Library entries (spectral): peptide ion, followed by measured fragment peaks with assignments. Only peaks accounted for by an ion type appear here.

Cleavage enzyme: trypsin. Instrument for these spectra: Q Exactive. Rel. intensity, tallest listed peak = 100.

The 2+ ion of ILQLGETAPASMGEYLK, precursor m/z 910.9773
101.069 83 imm(Q)
102.055 3 imm(E)
129.102 12 y1-H2O
130.086 5 y1-NH3
136.076 17 imm(Y)
141.102 3 internal AP-CO
147.112 14 y1
169.096 8 internal AP
171.112 6 internal LG
187.071 19 internal GE
199.180 53 a2
214.154 22 internal LQ-CO
227.175 29 b2
238.118 6 internal PAS-H2O
242.149 38 internal LQ
256.129 12 internal PAS
260.196 4 y2
270.107 10 internal GET-H2O
288.118 9 internal GET
299.170 6 internal QLG
300.154 12 internal LGE
318.112 2 internal MGE
327.236 3 a3
350.134 11 internal GEY
355.233 42 b3
423.258 11 y3
552.302 5 y4
573.230 15 internal PASMGE
609.321 19 y5
740.364 7 y6
827.391 24 y7
995.483 100 y9
1066.516 19 y10
1167.560 13 y11
1353.625 34 y13
1466.706 6 y14
Estimated probability: 99%